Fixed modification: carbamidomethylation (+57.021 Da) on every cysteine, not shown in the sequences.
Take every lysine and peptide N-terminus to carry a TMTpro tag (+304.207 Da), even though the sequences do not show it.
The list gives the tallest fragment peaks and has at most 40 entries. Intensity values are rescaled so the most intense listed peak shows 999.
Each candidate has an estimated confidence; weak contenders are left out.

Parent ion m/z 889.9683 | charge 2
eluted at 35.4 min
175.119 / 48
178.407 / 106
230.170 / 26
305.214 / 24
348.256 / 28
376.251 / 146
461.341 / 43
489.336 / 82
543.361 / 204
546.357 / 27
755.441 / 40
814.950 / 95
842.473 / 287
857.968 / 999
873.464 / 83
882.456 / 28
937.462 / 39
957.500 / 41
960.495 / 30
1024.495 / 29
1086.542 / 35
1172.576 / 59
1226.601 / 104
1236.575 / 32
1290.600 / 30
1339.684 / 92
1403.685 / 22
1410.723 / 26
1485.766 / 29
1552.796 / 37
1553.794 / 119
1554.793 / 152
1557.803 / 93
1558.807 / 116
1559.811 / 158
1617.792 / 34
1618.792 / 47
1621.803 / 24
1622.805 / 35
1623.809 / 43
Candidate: AIGM[Oxidation]EDSPDLLAAR - very high, 99%
Modified residues: oxidation on M4 | Chemical formula: C69[13C]7H128N18[15N]2O26S | Calculated monoisotopic mass: 1777.9205 Da | Precursor mass error: +0.9 ppm | Explained intensity: 68% | Bond coverage: 9 of 13 | From protein: Asparagine synthetase [glutamine-hydrolyzing] (ASNS, P08243) | Location: 287-300 | Taxon: Homo sapiens | Specificity: one end was not made by the enzyme
Peak annotations: 175.119 is y(1) | 305.214 is cleaved tag | 348.256 is a(1) | 376.251 is b(1) | 461.341 is a(2) | 489.336 is b(2) | 543.361 is y(5) | 546.357 is b(3) | 755.441 is y(7) | 842.473 is y(8) | 857.968 is prec-64^2 | 873.464 is b(6)-64 | 937.462 is b(6) | 957.500 is y(9) | 960.495 is b(7)-64 | 1024.495 is b(7) | 1086.542 is y(10) | 1172.576 is b(9)-64 | 1226.601 is y(12)-64 | 1236.575 is b(9) | 1290.600 is y(12) | 1339.684 is y(13)-64 | 1403.685 is y(13)

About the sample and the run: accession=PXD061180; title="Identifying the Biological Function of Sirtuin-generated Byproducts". The sample was obtained from Homo sapiens. Sample conditions: strain: HCT116; material: cell lysate; extract: soluble fraction after 48-58 °C heat gradient; multiplexed treatments: water control, O-acetyl-ADP-ribose, ADP-ribose, nicotinamide, NAD, AMP (1 mM each). Proteins were proteolysed with trypsin. Measured on Orbitrap Fusion Lumos (HCD).